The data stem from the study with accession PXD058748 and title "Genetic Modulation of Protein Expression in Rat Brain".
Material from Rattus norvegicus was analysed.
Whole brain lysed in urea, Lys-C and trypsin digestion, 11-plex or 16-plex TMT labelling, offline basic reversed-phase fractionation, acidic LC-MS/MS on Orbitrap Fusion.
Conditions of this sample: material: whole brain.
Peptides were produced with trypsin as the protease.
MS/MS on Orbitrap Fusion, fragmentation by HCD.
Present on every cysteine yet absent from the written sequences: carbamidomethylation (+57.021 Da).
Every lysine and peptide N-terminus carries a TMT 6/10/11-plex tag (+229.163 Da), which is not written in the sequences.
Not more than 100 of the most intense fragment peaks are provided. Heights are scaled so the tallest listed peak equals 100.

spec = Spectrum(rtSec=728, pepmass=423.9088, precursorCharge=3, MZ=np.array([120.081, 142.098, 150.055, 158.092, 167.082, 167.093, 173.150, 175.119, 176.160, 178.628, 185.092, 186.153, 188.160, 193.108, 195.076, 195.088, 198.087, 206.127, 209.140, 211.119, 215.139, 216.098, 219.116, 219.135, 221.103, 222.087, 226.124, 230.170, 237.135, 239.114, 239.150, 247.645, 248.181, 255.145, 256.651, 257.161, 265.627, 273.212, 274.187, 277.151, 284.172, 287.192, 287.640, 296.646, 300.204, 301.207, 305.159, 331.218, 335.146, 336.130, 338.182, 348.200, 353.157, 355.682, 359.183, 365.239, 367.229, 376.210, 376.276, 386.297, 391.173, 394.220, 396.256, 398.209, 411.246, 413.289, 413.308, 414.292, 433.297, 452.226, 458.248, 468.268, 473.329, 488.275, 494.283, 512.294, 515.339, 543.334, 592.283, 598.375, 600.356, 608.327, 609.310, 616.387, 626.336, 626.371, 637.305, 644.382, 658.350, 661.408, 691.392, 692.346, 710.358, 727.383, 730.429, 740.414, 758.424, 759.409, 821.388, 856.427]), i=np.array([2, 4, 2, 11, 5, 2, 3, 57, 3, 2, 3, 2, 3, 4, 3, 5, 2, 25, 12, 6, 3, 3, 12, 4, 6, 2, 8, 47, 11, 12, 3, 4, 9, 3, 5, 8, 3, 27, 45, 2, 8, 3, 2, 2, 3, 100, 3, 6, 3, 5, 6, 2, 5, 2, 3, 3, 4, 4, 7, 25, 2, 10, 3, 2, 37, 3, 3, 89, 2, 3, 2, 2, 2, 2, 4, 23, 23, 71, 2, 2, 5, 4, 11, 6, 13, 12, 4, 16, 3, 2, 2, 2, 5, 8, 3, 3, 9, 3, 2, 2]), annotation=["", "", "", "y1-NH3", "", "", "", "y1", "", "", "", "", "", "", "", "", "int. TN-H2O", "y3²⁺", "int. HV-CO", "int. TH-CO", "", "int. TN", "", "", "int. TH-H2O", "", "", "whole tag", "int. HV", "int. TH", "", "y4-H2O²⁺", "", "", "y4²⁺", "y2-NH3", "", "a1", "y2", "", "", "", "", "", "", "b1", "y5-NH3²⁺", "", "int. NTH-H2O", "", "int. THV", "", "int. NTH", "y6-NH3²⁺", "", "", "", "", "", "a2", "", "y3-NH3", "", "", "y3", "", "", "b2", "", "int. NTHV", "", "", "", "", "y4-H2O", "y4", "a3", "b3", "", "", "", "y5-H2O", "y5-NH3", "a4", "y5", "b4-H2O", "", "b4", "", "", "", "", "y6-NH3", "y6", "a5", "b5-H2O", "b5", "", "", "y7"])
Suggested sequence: ALETNTHVR
Assignment confidence: 99%
Close rivals: none
Elemental formula: C51[13C]4H93N16[15N]O17
Calculated mass: 1268.7040 Da
Intensity explained: 80%
Bond coverage: 8 of 8
Protein match: Tropomodulin-2 (Tmod2, P70566)
Residues: 221-229
Observed mass: 1268.705 Da
Order not shown by the fragments: none